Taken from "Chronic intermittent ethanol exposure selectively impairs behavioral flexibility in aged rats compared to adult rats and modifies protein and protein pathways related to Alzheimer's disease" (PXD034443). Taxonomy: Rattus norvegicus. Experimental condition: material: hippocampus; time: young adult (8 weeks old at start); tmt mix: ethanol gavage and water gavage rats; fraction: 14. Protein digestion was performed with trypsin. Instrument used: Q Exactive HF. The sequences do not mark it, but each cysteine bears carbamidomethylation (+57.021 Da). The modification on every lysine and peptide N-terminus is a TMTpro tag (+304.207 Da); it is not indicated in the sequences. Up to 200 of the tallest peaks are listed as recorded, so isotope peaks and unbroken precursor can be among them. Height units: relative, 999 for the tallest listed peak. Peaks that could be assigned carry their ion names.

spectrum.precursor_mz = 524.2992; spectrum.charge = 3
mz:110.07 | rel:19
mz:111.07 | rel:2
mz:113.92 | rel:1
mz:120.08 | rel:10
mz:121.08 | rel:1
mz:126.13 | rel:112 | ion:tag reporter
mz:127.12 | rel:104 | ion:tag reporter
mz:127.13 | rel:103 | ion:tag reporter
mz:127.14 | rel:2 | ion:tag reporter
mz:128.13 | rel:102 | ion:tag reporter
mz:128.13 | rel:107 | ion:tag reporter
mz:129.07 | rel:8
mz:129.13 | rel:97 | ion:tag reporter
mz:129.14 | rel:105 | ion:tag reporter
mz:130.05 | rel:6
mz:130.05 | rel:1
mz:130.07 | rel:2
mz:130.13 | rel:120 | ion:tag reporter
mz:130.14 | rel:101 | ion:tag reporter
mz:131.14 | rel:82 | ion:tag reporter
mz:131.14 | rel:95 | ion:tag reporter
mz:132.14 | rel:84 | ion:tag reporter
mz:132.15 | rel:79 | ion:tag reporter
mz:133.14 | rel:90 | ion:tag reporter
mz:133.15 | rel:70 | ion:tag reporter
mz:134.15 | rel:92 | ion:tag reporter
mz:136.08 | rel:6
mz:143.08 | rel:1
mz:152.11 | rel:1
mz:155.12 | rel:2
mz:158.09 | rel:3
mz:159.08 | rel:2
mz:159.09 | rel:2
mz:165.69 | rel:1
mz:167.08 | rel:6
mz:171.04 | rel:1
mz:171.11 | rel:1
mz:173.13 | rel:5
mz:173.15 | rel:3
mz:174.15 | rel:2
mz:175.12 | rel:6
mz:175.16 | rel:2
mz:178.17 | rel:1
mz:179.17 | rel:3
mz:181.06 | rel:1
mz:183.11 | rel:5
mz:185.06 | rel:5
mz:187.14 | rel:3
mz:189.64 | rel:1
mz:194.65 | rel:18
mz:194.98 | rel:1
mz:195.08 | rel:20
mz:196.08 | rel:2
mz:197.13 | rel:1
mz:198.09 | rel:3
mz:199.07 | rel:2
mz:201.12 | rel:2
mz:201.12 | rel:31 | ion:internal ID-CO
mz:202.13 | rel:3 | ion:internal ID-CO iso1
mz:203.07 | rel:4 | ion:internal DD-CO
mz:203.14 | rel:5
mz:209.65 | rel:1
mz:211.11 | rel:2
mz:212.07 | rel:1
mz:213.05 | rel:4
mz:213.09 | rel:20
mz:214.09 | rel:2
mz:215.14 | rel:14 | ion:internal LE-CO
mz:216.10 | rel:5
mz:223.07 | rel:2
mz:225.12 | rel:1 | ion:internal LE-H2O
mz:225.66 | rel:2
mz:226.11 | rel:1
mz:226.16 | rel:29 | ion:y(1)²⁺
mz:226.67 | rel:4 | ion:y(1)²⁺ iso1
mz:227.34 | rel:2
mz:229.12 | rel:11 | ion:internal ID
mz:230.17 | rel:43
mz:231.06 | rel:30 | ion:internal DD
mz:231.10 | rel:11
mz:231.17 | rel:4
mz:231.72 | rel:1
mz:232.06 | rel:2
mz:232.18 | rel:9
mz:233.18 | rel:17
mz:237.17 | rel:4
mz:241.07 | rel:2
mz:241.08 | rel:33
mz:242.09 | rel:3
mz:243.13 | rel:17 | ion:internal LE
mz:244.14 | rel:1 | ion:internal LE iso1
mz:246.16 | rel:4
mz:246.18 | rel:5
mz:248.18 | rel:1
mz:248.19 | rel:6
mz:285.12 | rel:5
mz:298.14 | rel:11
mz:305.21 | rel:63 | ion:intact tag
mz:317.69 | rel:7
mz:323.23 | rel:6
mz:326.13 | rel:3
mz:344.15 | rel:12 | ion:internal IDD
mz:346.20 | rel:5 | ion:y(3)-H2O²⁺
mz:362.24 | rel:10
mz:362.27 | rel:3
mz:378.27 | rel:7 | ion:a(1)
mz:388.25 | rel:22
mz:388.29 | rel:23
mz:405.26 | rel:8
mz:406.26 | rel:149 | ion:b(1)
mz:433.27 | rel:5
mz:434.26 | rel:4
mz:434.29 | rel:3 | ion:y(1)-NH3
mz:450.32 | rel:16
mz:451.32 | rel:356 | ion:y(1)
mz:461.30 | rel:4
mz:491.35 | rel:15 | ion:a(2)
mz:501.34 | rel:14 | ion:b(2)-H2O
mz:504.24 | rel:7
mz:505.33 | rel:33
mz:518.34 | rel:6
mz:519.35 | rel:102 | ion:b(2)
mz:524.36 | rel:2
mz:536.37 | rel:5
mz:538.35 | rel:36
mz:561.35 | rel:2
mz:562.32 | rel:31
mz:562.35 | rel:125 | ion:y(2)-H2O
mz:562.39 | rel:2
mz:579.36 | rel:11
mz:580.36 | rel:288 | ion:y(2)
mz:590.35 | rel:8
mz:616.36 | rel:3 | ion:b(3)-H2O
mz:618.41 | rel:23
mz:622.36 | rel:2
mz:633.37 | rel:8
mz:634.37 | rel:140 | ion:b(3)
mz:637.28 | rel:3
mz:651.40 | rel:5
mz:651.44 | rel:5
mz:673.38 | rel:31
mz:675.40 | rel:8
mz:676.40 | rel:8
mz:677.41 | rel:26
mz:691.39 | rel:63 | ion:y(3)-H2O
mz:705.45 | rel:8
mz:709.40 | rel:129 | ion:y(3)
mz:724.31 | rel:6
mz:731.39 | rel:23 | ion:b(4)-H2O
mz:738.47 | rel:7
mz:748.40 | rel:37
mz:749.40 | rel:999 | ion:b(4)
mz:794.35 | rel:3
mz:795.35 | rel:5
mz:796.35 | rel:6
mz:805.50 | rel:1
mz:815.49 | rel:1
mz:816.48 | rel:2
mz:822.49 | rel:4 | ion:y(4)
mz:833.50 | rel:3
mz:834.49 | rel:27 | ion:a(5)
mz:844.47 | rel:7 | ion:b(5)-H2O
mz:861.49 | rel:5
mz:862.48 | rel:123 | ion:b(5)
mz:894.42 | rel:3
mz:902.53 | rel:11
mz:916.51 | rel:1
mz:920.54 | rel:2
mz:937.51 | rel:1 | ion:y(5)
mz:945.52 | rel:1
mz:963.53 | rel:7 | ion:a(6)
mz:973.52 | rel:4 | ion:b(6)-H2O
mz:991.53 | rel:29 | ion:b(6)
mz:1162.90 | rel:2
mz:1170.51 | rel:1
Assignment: TIDDLEEK (firm, 99%)
Molecular formula: C56[13C]14H117N11[15N]4O24; Precursor error: +0.7 ppm; Share of listed intensity explained: 84%; Backbone bonds with an ion: 7 of 7; Residues whose order the peaks leave open: none